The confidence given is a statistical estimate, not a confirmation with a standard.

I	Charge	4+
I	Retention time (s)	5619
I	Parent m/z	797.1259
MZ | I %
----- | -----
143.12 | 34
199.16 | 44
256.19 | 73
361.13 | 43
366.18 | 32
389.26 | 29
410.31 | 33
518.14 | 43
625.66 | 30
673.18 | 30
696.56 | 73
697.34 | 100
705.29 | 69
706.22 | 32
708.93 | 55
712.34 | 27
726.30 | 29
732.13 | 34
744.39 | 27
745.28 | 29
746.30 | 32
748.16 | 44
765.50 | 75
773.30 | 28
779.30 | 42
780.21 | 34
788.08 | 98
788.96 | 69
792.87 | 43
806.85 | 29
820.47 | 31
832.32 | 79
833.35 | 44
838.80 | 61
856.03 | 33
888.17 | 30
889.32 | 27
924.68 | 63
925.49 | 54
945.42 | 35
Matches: {"EHVFVHAITSEC(+57.02)VM(+15.99)LAC(+57.02)EVDREDAPVR": "90%"}
Formula: C134H213N39O45S3
Calculated mass: 3184.4740 Da
Precursor error: +0.2 ppm
Intensity explained: 20%
Cleavages seen: 5 of 26
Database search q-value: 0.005
Peaks accounted for: y2-H2O at 256.19 | b3 at 366.18 | b11++ at 625.66 | y18-H2O+++ or y18-NH3+++ at 712.34 | y13++ at 765.50 | prec-H2O++++ at 792.87 | b7 at 820.47 | y14++ at 838.80

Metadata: Cleaved with trypsin. Fragmentation method: HCD. Low-resolution MS/MS; allow 0.5 m/z on fragment masses.